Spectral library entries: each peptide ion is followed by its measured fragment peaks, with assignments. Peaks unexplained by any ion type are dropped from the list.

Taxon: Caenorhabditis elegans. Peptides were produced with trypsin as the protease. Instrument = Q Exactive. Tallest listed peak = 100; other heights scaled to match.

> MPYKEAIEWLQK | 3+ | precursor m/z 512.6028
129.102 100 y1-H2O
257.160 17 y2-H2O
258.144 32 y2-NH3
275.171 24 y2
388.254 20 y3
572.820 16 y9++
573.321 16 y9++ iso1
574.337 35 y4
703.379 85 y5
816.459 5 y6
833.410 5 b7
887.502 26 y7
998.526 5 y8-H2O
1016.534 30 y8
1144.616 19 y9
Confidence: near certain